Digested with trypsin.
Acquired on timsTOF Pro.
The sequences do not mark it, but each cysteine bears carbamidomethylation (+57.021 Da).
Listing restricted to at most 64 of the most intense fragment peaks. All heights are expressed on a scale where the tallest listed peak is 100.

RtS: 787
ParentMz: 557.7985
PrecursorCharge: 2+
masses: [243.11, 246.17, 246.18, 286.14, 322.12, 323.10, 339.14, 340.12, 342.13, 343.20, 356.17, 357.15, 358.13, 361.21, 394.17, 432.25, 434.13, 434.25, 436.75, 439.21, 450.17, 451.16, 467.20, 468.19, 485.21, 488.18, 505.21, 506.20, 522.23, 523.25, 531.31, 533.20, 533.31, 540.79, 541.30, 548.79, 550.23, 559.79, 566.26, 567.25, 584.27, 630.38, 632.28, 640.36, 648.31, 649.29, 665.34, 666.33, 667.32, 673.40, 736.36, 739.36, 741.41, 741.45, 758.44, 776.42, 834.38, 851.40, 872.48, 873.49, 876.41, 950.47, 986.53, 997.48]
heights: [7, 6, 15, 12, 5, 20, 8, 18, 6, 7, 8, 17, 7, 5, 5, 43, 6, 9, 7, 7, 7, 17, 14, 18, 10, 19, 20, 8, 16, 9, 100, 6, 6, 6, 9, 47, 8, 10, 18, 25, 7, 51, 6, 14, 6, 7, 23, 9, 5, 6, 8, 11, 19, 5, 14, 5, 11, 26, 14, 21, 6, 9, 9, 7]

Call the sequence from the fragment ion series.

Charge 2+ and m/z 557.7985 put the neutral mass of the precursor at 1113.582 Da.

In the y series, reading runs from the C-terminus and begins at water plus a proton (19.018):
y2 246.18: +227.16 = possibly K + V (order not shown)
y3 361.21: +115.03 = D
y4 432.25: +71.04 = A
y5 531.31: +99.06 = V
y6 630.38: +99.07 = V
y7 758.44: +128.06 = Q
y8 872.48: +114.04 = N
y9 986.53: +114.05 = N
What is left from the last y ion to MH+: 128.06 = Q

b ladder (N-terminus first), start = proton (1.007):
b2 243.11: +242.10 = possibly N + Q (order not shown)
b3 357.15: +114.04 = N
b4 485.21: +128.06 = Q

From these steps alone: QNNQVVAD(227.16 Da).

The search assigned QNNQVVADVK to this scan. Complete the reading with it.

The gap of 227.16 is VK, calculated 227.163.
The whole peptide comes to 1113.578 Da, against 1113.582 measured.

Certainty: 99%
Labelled peaks:
243.11: b_2
246.18: y_2
339.14: b_3-H2O
340.12: b_3-NH3
343.20: y_3-H2O
357.15: b_3
361.21: y_3
432.25: y_4
436.75: y_8^2
467.20: b_4-H2O
468.19: b_4-NH3
485.21: b_4
531.31: y_5
548.79: precursor-H2O^2
566.26: b_5-H2O
567.25: b_5-NH3
630.38: y_6
665.34: b_6-H2O
741.41: y_7-NH3
758.44: y_7
851.40: b_8-H2O
872.48: y_8
950.47: b_9-H2O
986.53: y_9